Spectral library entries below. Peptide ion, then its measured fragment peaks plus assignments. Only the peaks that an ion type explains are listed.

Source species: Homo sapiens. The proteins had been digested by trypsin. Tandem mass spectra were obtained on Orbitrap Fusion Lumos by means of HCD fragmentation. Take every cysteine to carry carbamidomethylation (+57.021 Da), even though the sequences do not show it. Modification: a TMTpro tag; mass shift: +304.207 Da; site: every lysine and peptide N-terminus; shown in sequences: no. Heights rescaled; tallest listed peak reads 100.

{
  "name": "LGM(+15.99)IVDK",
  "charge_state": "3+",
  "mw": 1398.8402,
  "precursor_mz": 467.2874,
  "mzs": [187.108,215.103,305.215,390.304,418.299,451.321,475.321,548.337,558.358,566.348,622.356,647.407,665.416,671.442,707.446,735.440,778.500],
  "intensities": [1,1,9,3,11,35,95,2,25,87,100,1,20,7,10,24,3],
  "annotation": ["int(VD-CO)","int(VD)","tag ion","a1+","b1+","y1+","b2+","y2-H2O+","b3-CH4SO+","y2+","b3+","y3-H2O+","y3+","b4-CH4SO+","a4+","b4+","y4+"]
}
Probability: 0.99